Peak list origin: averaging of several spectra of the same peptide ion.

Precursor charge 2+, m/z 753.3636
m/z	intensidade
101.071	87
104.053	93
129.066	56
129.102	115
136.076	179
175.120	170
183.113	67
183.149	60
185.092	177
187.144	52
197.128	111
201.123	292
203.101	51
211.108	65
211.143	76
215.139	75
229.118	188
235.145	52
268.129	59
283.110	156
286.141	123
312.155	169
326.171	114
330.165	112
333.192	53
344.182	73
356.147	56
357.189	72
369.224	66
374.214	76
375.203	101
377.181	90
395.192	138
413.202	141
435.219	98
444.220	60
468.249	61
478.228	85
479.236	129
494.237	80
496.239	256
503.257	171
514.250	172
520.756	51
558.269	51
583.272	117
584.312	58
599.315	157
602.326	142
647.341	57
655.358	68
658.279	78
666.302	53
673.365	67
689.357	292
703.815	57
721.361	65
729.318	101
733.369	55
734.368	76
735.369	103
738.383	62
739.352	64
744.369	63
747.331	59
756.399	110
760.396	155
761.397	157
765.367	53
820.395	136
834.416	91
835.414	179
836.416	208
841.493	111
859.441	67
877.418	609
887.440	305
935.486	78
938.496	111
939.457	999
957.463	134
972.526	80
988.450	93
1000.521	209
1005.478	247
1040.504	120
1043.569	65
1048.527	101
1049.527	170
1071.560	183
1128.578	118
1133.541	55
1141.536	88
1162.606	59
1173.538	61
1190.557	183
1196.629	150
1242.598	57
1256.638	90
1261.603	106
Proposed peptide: MLAGQQGMSVEQAR
Confidence: near certain
Alternative assignments: none close
PTMs: none
Formula: C60H104N20O21S2
Matched intensity: 23%
Bonds covered: 11 of 13
Order not shown by the fragments: M1-L2, Q12-A13
Ions assigned: 101.07 [imm Q] | 104.05 [imm M] | 175.12 [y1+] | 357.19 [y3-NH3+] | 374.21 [y3+] | 494.24 [y9-H2O++] | 503.26 [y4+] | 558.27 [y10-H2O++] | 584.31 [y5-H2O+] | 602.33 [y5+] | 689.36 [y6+] | 820.40 [y7+] | 877.42 [y8+] | 988.45 [y9-NH3+] | 1005.48 [y9+] | 1133.54 [y10+] | 1173.54 [y11-NH3+] | 1190.56 [y11+] | 1261.60 [y12+]

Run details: The sample analysed here came from Escherichia coli. Fragmentation used: HCD.